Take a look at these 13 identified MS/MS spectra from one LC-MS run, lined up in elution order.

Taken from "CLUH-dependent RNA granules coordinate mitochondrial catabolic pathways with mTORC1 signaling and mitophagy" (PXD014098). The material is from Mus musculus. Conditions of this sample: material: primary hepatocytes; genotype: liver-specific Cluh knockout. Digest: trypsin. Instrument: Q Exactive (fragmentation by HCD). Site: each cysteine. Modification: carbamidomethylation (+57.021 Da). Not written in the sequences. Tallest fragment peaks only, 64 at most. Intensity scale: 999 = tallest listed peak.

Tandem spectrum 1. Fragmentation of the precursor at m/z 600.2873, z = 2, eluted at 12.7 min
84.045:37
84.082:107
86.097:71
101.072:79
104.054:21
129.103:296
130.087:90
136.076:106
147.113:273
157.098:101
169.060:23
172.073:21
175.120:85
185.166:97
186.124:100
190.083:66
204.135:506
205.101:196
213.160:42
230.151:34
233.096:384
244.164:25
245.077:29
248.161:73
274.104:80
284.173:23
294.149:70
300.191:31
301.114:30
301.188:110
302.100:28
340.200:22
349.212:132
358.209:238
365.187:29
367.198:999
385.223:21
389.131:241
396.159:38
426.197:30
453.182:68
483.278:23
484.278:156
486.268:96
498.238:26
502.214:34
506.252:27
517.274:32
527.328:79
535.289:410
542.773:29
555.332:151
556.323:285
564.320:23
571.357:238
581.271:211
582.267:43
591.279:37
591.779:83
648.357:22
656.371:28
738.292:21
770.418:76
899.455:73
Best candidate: DGQENGHITTK (90%)
Fragment matches: [(147.113, "y1"), (248.161, "y2"), (349.212, "y3"), (656.371, "y6"), (770.418, "y7"), (899.455, "y8"), (542.773, "y10²⁺"), (301.114, "b3"), (738.292, "b7"), (129.103, "y1-H2O"), (130.087, "y1-NH3"), (230.151, "y2-H2O"), (591.279, "p-H2O²⁺"), (591.779, "p-NH3²⁺"), (84.045, "immonium E-H2O"), (84.082, "immonium K-NH3"), (86.097, "immonium L/I"), (101.072, "immonium Q")]

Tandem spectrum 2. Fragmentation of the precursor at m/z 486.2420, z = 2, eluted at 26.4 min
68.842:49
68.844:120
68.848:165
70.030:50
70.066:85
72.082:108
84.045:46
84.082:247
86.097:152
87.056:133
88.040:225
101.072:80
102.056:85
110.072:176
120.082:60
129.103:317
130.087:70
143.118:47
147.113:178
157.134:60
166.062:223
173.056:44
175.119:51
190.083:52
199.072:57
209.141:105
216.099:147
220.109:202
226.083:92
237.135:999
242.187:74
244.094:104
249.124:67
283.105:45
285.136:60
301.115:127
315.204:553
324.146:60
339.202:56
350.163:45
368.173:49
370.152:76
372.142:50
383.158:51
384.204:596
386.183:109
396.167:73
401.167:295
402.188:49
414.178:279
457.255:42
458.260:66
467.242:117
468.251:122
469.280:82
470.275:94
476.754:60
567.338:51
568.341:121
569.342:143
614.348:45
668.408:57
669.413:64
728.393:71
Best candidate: NENDAIPAK (98%)
Fragment matches: [(147.113, "y1"), (315.204, "y3"), (614.348, "y6"), (728.393, "y7"), (244.094, "b2"), (129.103, "y1-H2O"), (130.087, "y1-NH3"), (226.083, "b2-H2O"), (87.056, "a1"), (216.099, "a2"), (70.066, "immonium P"), (84.045, "immonium E-H2O"), (84.082, "immonium K-NH3"), (86.097, "immonium L/I"), (88.040, "immonium D"), (102.056, "immonium E")]

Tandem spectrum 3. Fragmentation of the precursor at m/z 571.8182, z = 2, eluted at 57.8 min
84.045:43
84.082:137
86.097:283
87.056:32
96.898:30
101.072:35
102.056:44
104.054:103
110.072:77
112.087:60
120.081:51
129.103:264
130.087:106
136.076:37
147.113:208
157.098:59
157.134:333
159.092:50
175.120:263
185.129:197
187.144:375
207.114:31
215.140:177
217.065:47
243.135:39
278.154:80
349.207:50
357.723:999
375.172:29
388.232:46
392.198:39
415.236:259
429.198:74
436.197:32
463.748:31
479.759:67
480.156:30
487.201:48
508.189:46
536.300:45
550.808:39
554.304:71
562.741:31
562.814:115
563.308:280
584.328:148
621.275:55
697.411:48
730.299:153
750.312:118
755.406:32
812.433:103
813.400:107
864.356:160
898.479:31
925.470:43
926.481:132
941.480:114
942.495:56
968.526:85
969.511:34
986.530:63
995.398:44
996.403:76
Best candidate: ALEDLGRVNR (99%)
Fragment matches: [(175.120, "y1"), (388.232, "y3"), (357.723, "y6²⁺"), (415.236, "y7²⁺"), (479.759, "y8²⁺"), (536.300, "y9²⁺"), (185.129, "b2"), (429.198, "b4"), (755.406, "b7"), (968.526, "b9"), (584.328, "y5-NH3"), (697.411, "y6-NH3"), (349.207, "y6-NH3²⁺"), (812.433, "y7-NH3"), (941.480, "y8-NH3"), (157.134, "a2"), (562.814, "p-H2O²⁺"), (563.308, "p-NH3²⁺"), (215.140, "LE-CO internal"), (243.135, "LE internal"), (84.045, "immonium E-H2O"), (86.097, "immonium L/I"), (87.056, "immonium N"), (102.056, "immonium E"), (112.087, "immonium R-NH3")]

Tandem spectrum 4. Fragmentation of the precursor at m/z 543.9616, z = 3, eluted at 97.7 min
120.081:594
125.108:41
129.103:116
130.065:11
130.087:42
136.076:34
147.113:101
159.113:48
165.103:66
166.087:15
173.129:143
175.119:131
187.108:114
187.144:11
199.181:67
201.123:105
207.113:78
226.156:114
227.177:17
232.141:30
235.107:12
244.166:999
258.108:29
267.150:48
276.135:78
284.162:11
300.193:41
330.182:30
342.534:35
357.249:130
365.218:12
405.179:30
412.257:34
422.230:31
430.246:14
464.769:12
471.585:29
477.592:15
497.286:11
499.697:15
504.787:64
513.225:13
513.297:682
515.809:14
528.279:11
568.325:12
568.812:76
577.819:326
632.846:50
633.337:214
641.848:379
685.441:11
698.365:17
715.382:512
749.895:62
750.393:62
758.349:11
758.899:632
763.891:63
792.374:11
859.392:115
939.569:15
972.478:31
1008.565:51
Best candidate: LSFQEPGGERQLIR (99%)
Fragment matches: [(175.119, "y1"), (464.769, "y8²⁺"), (513.297, "y9²⁺"), (577.819, "y10²⁺"), (641.848, "y11²⁺"), (715.382, "y12²⁺"), (758.899, "y13²⁺"), (201.123, "b2"), (1008.565, "y9-NH3"), (504.787, "y9-NH3²⁺"), (568.812, "y10-H2O²⁺"), (632.846, "y11-H2O²⁺"), (633.337, "y11-NH3²⁺"), (749.895, "y13-H2O²⁺"), (330.182, "b3-H2O"), (173.129, "a2"), (199.181, "LI-CO internal"), (207.113, "SF-CO internal"), (227.177, "LI internal"), (235.107, "SF internal"), (258.108, "QE internal"), (276.135, "FQ internal"), (405.179, "FQE internal"), (120.081, "immonium F"), (750.393, "y13-H2O²⁺ M+1")]

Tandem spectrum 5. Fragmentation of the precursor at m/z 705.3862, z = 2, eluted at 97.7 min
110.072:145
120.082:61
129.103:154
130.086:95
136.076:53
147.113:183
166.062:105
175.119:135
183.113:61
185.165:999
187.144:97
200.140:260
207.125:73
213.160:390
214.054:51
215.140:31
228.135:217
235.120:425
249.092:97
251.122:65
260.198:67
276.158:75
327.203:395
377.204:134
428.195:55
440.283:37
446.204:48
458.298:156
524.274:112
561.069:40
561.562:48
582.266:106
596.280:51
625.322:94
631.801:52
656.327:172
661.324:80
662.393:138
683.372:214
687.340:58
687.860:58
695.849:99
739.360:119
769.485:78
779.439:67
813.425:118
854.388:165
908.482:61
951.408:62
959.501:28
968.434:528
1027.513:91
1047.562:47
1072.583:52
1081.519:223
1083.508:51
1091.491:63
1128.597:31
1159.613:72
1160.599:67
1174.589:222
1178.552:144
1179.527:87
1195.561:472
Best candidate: TLMREGITGLYR (90%)
Fragment matches: [(175.119, "y1"), (779.439, "y7"), (908.482, "y8"), (215.140, "b2"), (959.501, "b9"), (1072.583, "b10"), (1047.562, "y9-NH3"), (524.274, "y9-NH3²⁺"), (187.144, "a2"), (136.076, "immonium Y")]
Further peaks fit a co-eluting peptide: VINLNDNTFTEK (2+), giving y1 147.113, b2 213.160, y2 276.158, b3 327.203, y3 377.204, y5 625.322, y6 739.360, y7 854.388, y8 968.434, y9 1081.519, y10 1195.561

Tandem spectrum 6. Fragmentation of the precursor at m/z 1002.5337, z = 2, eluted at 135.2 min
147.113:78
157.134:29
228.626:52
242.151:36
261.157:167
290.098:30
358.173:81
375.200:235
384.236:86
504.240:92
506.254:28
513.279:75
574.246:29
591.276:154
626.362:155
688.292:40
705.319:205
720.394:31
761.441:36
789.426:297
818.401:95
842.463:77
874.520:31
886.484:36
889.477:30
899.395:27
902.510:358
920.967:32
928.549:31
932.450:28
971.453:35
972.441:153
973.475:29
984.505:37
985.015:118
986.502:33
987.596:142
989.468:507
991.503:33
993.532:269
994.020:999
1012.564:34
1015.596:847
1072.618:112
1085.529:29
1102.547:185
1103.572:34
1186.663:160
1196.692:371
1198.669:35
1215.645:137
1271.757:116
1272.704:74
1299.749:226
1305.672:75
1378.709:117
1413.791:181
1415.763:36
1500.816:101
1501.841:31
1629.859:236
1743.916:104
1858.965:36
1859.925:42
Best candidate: NLRELYLIGNLNSENNK (99%)
Fragment matches: [(147.113, "y1"), (261.157, "y2"), (375.200, "y3"), (504.240, "y4"), (591.276, "y5"), (705.319, "y6"), (818.401, "y7"), (932.450, "y8"), (989.468, "y9"), (1102.547, "y10"), (1215.645, "y11"), (1378.709, "y12"), (384.236, "b3"), (513.279, "b4"), (626.362, "b5"), (789.426, "b6"), (902.510, "b7"), (1015.596, "b8"), (1072.618, "b9"), (1186.663, "b10"), (1299.749, "b11"), (1413.791, "b12"), (1500.816, "b13"), (1629.859, "b14"), (1743.916, "b15"), (358.173, "y3-NH3"), (574.246, "y5-NH3"), (688.292, "y6-NH3"), (971.453, "y9-H2O"), (972.441, "y9-NH3"), (1085.529, "y10-NH3"), (920.967, "b16-NH3²⁺"), (874.520, "a7"), (987.596, "a8"), (1271.757, "a11"), (993.532, "p-H2O²⁺"), (994.020, "p-NH3²⁺")]

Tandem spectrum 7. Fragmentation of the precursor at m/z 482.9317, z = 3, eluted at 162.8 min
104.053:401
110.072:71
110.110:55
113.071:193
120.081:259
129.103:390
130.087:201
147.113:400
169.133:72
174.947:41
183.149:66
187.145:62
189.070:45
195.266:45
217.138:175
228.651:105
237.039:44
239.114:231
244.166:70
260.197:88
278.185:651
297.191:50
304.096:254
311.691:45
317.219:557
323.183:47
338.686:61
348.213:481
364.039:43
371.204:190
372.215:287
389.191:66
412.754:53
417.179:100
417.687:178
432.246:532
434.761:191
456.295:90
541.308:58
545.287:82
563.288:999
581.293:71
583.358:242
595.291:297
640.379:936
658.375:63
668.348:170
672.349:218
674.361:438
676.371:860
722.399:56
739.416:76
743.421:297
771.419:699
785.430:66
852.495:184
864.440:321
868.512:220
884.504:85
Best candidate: VDRLVGMLMDGLK (99%)
Fragment matches: [(147.113, "y1"), (260.197, "y2"), (317.219, "y3"), (432.246, "y4"), (563.288, "y5"), (676.371, "y6"), (338.686, "y6²⁺"), (864.440, "y8"), (674.361, "y12²⁺"), (371.204, "b3"), (583.358, "b5"), (640.379, "b6"), (771.419, "b7"), (884.504, "b8"), (129.103, "y1-H2O"), (130.087, "y1-NH3"), (311.691, "b6-H2O²⁺"), (743.421, "a7"), (189.070, "GM internal"), (304.096, "MDG internal"), (417.179, "LMDG internal"), (104.053, "immonium M")]

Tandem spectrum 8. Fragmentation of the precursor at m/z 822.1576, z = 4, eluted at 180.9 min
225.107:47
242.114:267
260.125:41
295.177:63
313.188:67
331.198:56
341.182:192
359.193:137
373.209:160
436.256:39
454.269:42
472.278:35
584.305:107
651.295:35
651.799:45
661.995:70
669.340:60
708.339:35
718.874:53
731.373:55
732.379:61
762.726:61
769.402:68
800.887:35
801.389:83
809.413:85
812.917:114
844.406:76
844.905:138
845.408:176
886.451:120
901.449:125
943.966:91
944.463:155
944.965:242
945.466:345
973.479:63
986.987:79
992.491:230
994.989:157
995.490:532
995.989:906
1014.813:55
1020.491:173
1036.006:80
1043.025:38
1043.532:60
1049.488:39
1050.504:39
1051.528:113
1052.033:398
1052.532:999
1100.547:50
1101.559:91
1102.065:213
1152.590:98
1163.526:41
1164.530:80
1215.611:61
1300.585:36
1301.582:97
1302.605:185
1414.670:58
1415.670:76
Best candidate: LLNETRDMLESPDFSTVLNTCLNRGFSR (90%)
Fragment matches: [(669.340, "y11²⁺"), (718.874, "y12²⁺"), (769.402, "y13²⁺"), (812.917, "y14²⁺"), (886.451, "y15²⁺"), (943.966, "y16²⁺"), (992.491, "y17²⁺"), (661.995, "y17³⁺"), (1036.006, "y18²⁺"), (1020.491, "y26³⁺"), (973.479, "b8"), (1215.611, "b10"), (944.463, "y16²⁺ M+1"), (944.965, "y16²⁺ M+2"), (945.466, "y16²⁺ M+3")]

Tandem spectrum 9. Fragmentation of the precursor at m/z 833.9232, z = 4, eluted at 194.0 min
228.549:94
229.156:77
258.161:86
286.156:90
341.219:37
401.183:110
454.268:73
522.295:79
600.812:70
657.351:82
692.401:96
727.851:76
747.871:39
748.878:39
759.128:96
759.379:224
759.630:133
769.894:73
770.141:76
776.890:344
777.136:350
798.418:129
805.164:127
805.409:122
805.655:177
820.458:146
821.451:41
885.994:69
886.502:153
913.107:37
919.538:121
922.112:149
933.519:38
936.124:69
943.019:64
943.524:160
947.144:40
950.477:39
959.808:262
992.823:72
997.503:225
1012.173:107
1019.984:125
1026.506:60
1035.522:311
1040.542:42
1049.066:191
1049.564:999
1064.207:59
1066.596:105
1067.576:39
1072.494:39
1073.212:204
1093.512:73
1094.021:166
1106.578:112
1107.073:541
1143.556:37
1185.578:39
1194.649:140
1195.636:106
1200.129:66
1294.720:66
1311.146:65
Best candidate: VQISAVHSEEDIDRCVEAFVEVGRLHGALP (90%)
Fragment matches: [(229.156, "y2"), (919.538, "y9"), (1294.720, "y12"), (341.219, "b3"), (1019.984, "b18²⁺"), (1093.512, "b19²⁺"), (947.144, "b25³⁺"), (992.823, "b26³⁺"), (1035.522, "b28³⁺"), (1073.212, "b29³⁺"), (805.409, "b8-NH3"), (1094.021, "b19²⁺ M+1")]

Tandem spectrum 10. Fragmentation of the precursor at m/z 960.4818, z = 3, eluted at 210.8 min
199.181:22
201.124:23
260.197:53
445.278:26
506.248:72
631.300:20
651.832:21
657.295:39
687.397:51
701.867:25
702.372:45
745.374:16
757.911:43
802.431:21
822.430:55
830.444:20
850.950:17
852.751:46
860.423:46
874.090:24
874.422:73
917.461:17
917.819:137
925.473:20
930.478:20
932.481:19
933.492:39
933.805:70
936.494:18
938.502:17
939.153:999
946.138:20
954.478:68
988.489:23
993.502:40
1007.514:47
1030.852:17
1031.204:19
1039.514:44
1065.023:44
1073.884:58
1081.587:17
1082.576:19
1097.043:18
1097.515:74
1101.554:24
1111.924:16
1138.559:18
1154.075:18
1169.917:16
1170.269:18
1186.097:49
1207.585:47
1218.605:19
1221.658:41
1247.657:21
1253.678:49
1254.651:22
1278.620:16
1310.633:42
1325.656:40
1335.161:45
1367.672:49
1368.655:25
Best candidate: RM[Oxidation]ETRGAGVTLNVLEM[Oxidation]TADDLENALK (90%)
Fragment matches: [(260.197, "y2"), (445.278, "y4"), (687.397, "y6"), (802.431, "y7"), (917.461, "y8"), (988.489, "y9"), (651.832, "b12²⁺"), (757.911, "b14²⁺"), (822.430, "b15²⁺"), (1039.514, "b19²⁺"), (1310.633, "b24²⁺"), (939.153, "p-CH4SO³⁺"), (954.478, "p-H2O³⁺")]

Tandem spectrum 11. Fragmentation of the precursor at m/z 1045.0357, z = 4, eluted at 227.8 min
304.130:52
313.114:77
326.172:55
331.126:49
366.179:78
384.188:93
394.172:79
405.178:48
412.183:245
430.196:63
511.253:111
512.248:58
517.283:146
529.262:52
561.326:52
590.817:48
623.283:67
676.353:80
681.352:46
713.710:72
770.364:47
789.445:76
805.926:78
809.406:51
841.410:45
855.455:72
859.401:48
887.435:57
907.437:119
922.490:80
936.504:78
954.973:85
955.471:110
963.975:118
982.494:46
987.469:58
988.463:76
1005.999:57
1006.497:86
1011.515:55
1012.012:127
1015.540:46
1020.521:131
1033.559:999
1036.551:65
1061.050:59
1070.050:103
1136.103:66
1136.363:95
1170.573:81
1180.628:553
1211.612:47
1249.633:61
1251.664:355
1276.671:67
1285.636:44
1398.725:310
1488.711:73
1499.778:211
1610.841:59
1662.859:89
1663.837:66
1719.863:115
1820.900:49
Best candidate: ENSVVFNNTPKEEPIDIIVFATGYTFAFPFLDESVVK (99%)
Fragment matches: [(561.326, "y5"), (676.353, "y6"), (789.445, "y7"), (936.504, "y8"), (1033.559, "y9"), (517.283, "y9²⁺"), (1180.628, "y10"), (590.817, "y10²⁺"), (1251.664, "y11"), (1398.725, "y12"), (1499.778, "y13"), (1662.859, "y14"), (1719.863, "y15"), (1820.900, "y16"), (331.126, "b3"), (430.196, "b4"), (529.262, "b5"), (1488.711, "b13"), (907.437, "b16²⁺"), (963.975, "b17²⁺"), (1020.521, "b18²⁺"), (1070.050, "b19²⁺"), (1015.540, "y9-H2O"), (313.114, "b3-H2O"), (412.183, "b4-H2O"), (511.253, "b5-H2O"), (841.410, "b15-NH3²⁺"), (954.973, "b17-H2O²⁺"), (955.471, "b17-NH3²⁺"), (1011.515, "b18-H2O²⁺"), (1012.012, "b18-NH3²⁺"), (1061.050, "b19-H2O²⁺"), (1249.633, "b23-NH3²⁺"), (326.172, "PID internal"), (366.179, "FAF internal")]

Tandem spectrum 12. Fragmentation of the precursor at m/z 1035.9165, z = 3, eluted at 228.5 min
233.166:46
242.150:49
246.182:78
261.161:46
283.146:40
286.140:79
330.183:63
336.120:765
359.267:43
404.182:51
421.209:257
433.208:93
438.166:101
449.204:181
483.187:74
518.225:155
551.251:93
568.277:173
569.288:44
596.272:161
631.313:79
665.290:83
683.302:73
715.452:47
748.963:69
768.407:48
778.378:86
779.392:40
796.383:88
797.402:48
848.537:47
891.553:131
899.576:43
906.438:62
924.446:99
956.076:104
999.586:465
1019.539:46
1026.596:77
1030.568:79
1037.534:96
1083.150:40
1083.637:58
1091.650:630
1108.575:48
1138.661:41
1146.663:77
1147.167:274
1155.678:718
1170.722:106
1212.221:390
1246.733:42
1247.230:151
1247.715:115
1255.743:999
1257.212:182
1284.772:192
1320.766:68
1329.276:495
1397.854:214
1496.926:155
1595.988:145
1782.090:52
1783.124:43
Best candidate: YGDLFSLQLASESVVVLNGLTALREALVK (99%)
Fragment matches: [(246.182, "y2"), (359.267, "y3"), (715.452, "y6"), (899.576, "y8"), (1170.722, "y11"), (1284.772, "y12"), (1397.854, "y13"), (1496.926, "y14"), (748.963, "y14²⁺"), (1595.988, "y15"), (1782.090, "y17"), (891.553, "y17²⁺"), (956.076, "y18²⁺"), (999.586, "y19²⁺"), (1091.650, "y21²⁺"), (1155.678, "y22²⁺"), (1212.221, "y23²⁺"), (1255.743, "y24²⁺"), (1329.276, "y25²⁺"), (336.120, "b3"), (449.204, "b4"), (596.272, "b5"), (683.302, "b6"), (796.383, "b7"), (924.446, "b8"), (1037.534, "b9"), (1108.575, "b10"), (1026.596, "y20-NH3²⁺"), (1083.150, "y21-NH3²⁺"), (1146.663, "y22-H2O²⁺"), (1147.167, "y22-NH3²⁺"), (1246.733, "y24-H2O²⁺"), (1247.230, "y24-NH3²⁺"), (1320.766, "y25-NH3²⁺"), (665.290, "b6-H2O"), (778.378, "b7-H2O"), (906.438, "b8-H2O"), (1019.539, "b9-H2O"), (421.209, "a4"), (568.277, "a5"), (233.166, "LF-CO internal"), (242.150, "LQ internal"), (261.161, "LF internal"), (286.140, "GDL internal"), (433.208, "GDLF internal")]

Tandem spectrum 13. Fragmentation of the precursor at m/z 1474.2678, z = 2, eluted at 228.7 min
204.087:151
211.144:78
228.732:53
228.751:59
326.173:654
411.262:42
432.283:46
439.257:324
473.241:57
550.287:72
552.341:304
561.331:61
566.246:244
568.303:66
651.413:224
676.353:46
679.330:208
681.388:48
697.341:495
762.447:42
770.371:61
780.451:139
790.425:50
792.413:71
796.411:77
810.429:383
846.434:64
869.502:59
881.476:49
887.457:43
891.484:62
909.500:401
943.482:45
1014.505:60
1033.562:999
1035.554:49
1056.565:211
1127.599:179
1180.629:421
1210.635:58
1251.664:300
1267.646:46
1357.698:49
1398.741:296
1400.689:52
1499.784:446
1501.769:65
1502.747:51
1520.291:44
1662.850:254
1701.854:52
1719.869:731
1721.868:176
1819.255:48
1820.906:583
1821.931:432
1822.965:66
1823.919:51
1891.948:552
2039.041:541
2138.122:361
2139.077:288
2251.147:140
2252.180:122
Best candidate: EEPIDIIVFATGYTFAFPFLDESVVK (90%)
Fragment matches: [(432.283, "y4"), (561.331, "y5"), (676.353, "y6"), (1033.562, "y9"), (1180.629, "y10"), (1251.664, "y11"), (1398.741, "y12"), (1499.784, "y13"), (1662.850, "y14"), (1719.869, "y15"), (1820.906, "y16"), (1891.948, "y17"), (2039.041, "y18"), (2138.122, "y19"), (2251.147, "y20"), (697.341, "b6"), (810.429, "b7"), (909.500, "b8"), (1056.565, "b9"), (1127.599, "b10"), (1701.854, "y15-H2O"), (566.246, "b5-H2O"), (679.330, "b6-H2O"), (792.413, "b7-H2O"), (891.484, "b8-H2O"), (1210.635, "b11-H2O"), (1267.646, "b12-H2O"), (211.144, "PI internal"), (326.173, "PID internal"), (439.257, "PIDI internal"), (473.241, "PFLD internal"), (552.341, "PIDII internal"), (651.413, "PIDIIV internal")]